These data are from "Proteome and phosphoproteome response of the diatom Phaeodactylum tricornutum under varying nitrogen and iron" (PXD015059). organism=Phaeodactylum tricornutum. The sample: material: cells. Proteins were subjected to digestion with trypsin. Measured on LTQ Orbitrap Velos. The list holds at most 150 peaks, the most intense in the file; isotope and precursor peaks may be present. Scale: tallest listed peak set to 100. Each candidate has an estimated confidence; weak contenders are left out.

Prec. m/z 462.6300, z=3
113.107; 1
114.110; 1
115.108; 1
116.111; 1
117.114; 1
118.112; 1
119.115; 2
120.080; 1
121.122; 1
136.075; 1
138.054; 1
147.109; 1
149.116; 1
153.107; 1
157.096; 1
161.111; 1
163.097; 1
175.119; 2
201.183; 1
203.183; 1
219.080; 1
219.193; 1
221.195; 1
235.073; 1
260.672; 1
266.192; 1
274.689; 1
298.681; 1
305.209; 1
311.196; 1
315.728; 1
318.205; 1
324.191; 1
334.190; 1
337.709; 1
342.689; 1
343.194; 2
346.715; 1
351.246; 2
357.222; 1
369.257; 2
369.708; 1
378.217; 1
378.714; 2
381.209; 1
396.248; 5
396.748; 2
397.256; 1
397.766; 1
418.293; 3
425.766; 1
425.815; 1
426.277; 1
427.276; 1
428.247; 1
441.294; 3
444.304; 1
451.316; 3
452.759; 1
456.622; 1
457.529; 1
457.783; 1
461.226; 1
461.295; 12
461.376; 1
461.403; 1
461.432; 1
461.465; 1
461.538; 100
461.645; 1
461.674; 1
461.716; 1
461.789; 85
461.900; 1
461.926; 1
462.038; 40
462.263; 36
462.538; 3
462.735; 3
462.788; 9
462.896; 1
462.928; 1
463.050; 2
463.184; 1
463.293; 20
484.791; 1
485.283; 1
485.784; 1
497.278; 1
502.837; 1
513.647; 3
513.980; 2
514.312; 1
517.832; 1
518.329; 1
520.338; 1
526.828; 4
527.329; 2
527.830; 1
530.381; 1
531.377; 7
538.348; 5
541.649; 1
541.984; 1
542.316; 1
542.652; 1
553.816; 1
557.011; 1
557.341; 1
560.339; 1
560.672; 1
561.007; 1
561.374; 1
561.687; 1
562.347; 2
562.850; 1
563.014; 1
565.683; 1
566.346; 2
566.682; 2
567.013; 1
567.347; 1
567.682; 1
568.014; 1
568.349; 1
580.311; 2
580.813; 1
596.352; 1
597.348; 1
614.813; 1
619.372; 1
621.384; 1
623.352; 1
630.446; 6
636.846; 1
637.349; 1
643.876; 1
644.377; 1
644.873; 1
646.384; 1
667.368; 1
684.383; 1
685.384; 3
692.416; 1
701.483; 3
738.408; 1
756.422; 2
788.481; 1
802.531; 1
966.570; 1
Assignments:
ion	m/z
reporter ion	113.107
reporter ion	114.110
reporter ion	115.108
reporter ion	116.111
reporter ion	117.114
reporter ion	118.112
reporter ion	119.115
reporter ion	121.122
y2-H2O++	260.672
tag ion	305.209
y3-CH4SO++	311.196
y3-H2O++	334.190
y3++	343.194
y4-CH4SO++	346.715
y4-H2O++	369.708
y4++	378.714
y5-CH4SO++	396.248
y5-CH4SO++ 13C	396.748
b1	418.293
y5++	428.247
precursor-CH4SO+++	441.294
y1	451.316
precursor-H2O+++	456.622
y6++	484.791
y2-H2O	520.338
b2	531.377
y2	538.348
y3-CH4SO	621.384
b3	630.446
y3-H2O	667.368
y3	685.384
y4-CH4SO	692.416
b4	701.483
y4-H2O	738.408
y4	756.422
Peptide: (itraq8)-LLVAM(ox)SK(itraq8), 90%
Modified residues: an iTRAQ 8-plex tag on the N-terminus, oxidation on M5 and an iTRAQ 8-plex tag on K7
Calculated mass: 1384.8573 Da
Matched intensity: 14%
Cleavages seen: 6 of 6
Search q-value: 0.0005
From protein: monogalactosyldiacylglycerol synthase (PHATR_43938, B5Y4U3)
Protein positions: 522-528